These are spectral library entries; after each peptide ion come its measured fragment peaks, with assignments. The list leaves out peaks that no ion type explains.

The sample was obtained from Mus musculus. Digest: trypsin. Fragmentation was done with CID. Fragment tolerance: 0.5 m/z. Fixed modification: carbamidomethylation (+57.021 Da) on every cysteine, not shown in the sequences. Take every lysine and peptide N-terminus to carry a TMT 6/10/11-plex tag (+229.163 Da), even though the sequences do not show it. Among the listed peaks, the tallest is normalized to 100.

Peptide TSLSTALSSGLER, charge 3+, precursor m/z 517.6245
• 381.38(13) = y7++
• 386.81(39) = b6-H2O++
• 395.78(45) = b6++
• 417.27(14) = y3
• 452.40(100) = b7++
• 474.39(51) = y4
• 475.43(4) = y4 13C
• 495.90(95) = b8++
• 510.76(8) = y10++
• 511.67(97) = prec-H2O+++
• 530.39(72) = b9-H2O++
• 558.98(23) = b10-H2O++ or y11-NH3++
• 561.25(39) = y5
• 562.24(6) = y5 13C
• 618.24(4) = b4
• 624.46(23) = b11++
• 648.24(51) = y6
• 649.18(14) = y6 13C
• 761.32(22) = y7
• 762.32(3) = y7 13C
• 790.43(22) = b6
• 791.44(5) = b6 13C
How sure: high

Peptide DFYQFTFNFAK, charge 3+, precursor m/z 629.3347
• 354.76(3) = y4++
• 376.29(31) = y1
• 377.29(2) = y1 13C
• 428.38(5) = y5++
• 447.27(45) = y2
• 448.18(4) = y2 13C
• 478.68(2) = y6++
• 507.36(5) = b6-H2O++
• 516.22(14) = b6++
• 580.89(35) = b7-H2O++
• 589.83(6) = b7++
• 594.37(21) = y3
• 623.43(16) = prec-H2O+++
• 646.91(9) = b8++
• 708.38(11) = y4
• 709.24(3) = y4 13C
• 720.39(100) = b9++
• 755.89(29) = b10++
• 783.20(11) = b4
• 855.40(3) = y5
• 930.53(5) = b5
• 1031.40(6) = b6
• 1178.40(3) = b7
How sure: high

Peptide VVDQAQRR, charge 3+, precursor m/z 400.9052
• 175.11(5) = y1
• 230.09(2) = y3++
• 329.61(100) = y5++
• 395.02(13) = prec-H2O+++
• 428.29(3) = b2
• 513.69(14) = b7++
• 543.23(56) = b3
• 544.32(5) = b3 13C
How sure: fairly high

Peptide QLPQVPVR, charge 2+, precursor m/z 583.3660
• 175.08(6) = y1
• 330.13(16) = a1
• 354.17(23) = y3-NH3
• 358.36(46) = b1
• 371.19(23) = y3
• 443.31(15) = a2
• 471.27(54) = b2
• 472.17(5) = b2 13C
• 574.67(56) = prec-H2O++
• 677.42(7) = y6-H2O
• 695.30(100) = y6
• 795.37(74) = b5
• 796.37(11) = b5 13C
• 808.41(50) = y7
• 809.53(7) = y7 13C
• 991.40(26) = b7
• 992.46(5) = b7 13C
How sure: high

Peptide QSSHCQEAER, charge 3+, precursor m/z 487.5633
• 158.06(5) = y1-NH3
• 175.14(22) = y1
• 335.26(26) = b4++
• 375.13(18) = y3
• 396.79(34) = y6++
• 415.28(36) = b5++
• 445.28(10) = b2
• 465.13(22) = y7++
• 479.07(67) = b6++
• 481.82(100) = prec-H2O+++
• 504.16(22) = y4
• 508.72(6) = y8++
• 514.15(11) = b3-H2O
• 532.20(30) = b3
• 552.25(7) = y9++
• 579.15(12) = b8++
• 632.22(49) = y5
• 643.80(59) = b9++
• 792.14(33) = y6
• 793.13(12) = y6 13C
How sure: high